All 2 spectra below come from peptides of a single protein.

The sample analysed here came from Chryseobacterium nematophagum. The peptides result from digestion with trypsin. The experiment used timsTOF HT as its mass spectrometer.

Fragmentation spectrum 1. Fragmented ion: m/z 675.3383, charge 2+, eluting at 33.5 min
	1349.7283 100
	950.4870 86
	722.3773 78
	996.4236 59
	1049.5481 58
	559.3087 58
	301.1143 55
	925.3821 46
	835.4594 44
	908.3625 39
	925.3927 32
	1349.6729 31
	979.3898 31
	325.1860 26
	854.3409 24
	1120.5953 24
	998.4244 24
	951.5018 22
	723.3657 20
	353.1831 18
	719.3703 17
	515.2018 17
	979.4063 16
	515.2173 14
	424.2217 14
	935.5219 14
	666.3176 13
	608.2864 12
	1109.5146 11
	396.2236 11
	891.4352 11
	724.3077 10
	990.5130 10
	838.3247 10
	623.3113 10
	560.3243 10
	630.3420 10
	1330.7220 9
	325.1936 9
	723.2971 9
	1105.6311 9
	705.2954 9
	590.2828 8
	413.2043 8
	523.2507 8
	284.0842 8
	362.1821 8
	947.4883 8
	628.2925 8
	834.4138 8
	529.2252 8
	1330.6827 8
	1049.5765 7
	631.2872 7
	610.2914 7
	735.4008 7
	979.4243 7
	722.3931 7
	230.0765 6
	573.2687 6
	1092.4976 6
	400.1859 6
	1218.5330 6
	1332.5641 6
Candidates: {"NDAVDIYPSQ(deam)VK": "highly likely"}
Peak annotations:
	1349.7283 100 (unknown)
	950.4870 86 (y(8))
	722.3773 78 (y(6))
	996.4236 59 (unknown)
	1049.5481 58 (y(9))
	559.3087 58 (y(5))
	301.1143 55 (b(3))
	925.3821 46 (unknown)
	835.4594 44 (y(7))
	908.3625 39 (unknown)
	925.3927 32 (unknown)
	1349.6729 31 (precursor)
	979.3898 31 (unknown)
	325.1860 26 (unknown)
	854.3409 24 (unknown)
	1120.5953 24 (y(10))
	998.4244 24 (unknown)
	951.5018 22 (unknown)
	723.3657 20 (unknown)
	353.1831 18 (y(6)-NH3++)
	719.3703 17 (unknown)
	515.2018 17 (unknown)
	979.4063 16 (unknown)
	515.2173 14 (b(5))
	424.2217 14 (unknown)
	935.5219 14 (unknown)
	666.3176 13 (precursor-H2O++)
	608.2864 12 (unknown)
	1109.5146 11 (unknown)
	396.2236 11 (unknown)
	891.4352 11 (unknown)
	724.3077 10 (unknown)
	990.5130 10 (unknown)
	838.3247 10 (unknown)
	623.3113 10 (unknown)
	560.3243 10 (unknown)
	630.3420 10 (unknown)
	1330.7220 9 (unknown)
	325.1936 9 (unknown)
	723.2971 9 (unknown)
	1105.6311 9 (unknown)
	705.2954 9 (unknown)
	590.2828 8 (unknown)
	413.2043 8 (int(PSQ(deam)V))
	523.2507 8 (unknown)
	284.0842 8 (b(3)-NH3)
	362.1821 8 (unknown)
	947.4883 8 (unknown)
	628.2925 8 (b(6))
	834.4138 8 (unknown)
	529.2252 8 (unknown)
	1330.6827 8 (unknown)
	1049.5765 7 (unknown)
	631.2872 7 (unknown)
	610.2914 7 (b(6)-H2O)
	735.4008 7 (unknown)
	979.4243 7 (unknown)
	722.3931 7 (unknown)
	230.0765 6 (b(2))
	573.2687 6 (unknown)
	1092.4976 6 (unknown)
	400.1859 6 (b(4))
	1218.5330 6 (unknown)
	1332.5641 6 (unknown)

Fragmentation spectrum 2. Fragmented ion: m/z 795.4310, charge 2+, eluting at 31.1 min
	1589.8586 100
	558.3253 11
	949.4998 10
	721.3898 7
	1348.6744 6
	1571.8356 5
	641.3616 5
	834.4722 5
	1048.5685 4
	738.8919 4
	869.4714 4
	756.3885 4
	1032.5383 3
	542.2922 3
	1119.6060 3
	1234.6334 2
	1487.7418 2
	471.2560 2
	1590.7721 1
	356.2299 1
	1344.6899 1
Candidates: {"LKNDAVDIYPSQVK": "almost certain"}
Peak annotations:
	1589.8586 100 (precursor)
	558.3253 11 (y(5))
	949.4998 10 (y(8))
	721.3898 7 (y(6))
	1348.6744 6 (y(12))
	1571.8356 5 (unknown)
	641.3616 5 (b(6))
	834.4722 5 (y(7))
	1048.5685 4 (y(9))
	738.8919 4 (y(13)++)
	869.4714 4 (b(8))
	756.3885 4 (b(7))
	1032.5383 3 (b(9))
	542.2922 3 (b(5))
	1119.6060 3 (y(10))
	1234.6334 2 (y(11))
	1487.7418 2 (unknown)
	471.2560 2 (b(4))
	1590.7721 1 (unknown)
	356.2299 1 (b(3))
	1344.6899 1 (b(12))

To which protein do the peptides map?
T9SS C-terminal target domain-containing protein (D1632_17685, A0A3M7L5X6).

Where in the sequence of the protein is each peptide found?
LKNDAVDIYPSQVK (201-214), NDAVDIYPSQVK (203-214).

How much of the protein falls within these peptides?
The peptides cover 14 of the 278 residues, i.e. 5%.